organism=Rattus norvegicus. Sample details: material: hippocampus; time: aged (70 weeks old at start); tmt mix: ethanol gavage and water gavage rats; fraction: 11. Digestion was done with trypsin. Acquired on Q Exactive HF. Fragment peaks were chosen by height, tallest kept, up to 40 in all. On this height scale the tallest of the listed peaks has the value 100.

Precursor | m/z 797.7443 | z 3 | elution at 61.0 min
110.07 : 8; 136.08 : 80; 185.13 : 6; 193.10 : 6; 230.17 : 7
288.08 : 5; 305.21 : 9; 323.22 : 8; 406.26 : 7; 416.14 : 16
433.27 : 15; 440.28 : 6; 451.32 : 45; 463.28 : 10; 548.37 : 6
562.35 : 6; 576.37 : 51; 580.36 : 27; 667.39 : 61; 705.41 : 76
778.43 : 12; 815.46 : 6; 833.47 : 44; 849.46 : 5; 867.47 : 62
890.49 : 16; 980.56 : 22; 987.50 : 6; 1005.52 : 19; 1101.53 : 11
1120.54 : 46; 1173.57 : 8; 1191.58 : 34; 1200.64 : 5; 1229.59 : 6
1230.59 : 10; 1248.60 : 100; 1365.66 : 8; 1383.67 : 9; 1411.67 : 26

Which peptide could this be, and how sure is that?
(tmtpro)-TGLEQGN(deam)DAGYLAESEK(tmtpro) (99%)

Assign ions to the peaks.
136.08 -> imm. Y | 185.13 -> LA internal | 288.08 -> GN(deam)D internal | 305.21 -> tag ion | 406.26 -> b1 | 416.14 -> QGN(deam)D internal | 451.32 -> y1 | 463.28 -> b2 | 548.37 -> a3 | 562.35 -> y2-H2O | 576.37 -> b3 | 580.36 -> y2 | 667.39 -> y3 | 705.41 -> b4 | 778.43 -> y4-H2O | 815.46 -> b5-H2O | 833.47 -> b5 | 849.46 -> y5-H2O | 867.47 -> y5 | 890.49 -> b6 | 980.56 -> y6 | 987.50 -> b7-H2O | 1005.52 -> b7 | 1120.54 -> b8 | 1173.57 -> b9-H2O | 1191.58 -> b9 | 1200.64 -> y8 | 1230.59 -> b10-H2O | 1248.60 -> b10 | 1383.67 -> a11 | 1411.67 -> b11

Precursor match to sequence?
+0.5 ppm, based on a calculated m/z of 797.7439.

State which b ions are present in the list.
b1, b2, b3, b4, b5, b6, b7, b8, b9, b10 and b11.

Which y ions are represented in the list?
y1, y2, y3, y5, y6 and y8.

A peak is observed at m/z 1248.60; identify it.
The ion b10 gives the peak at m/z 1248.60; it corresponds to the first 10 residues (TGLEQGNDAG), charge 1+.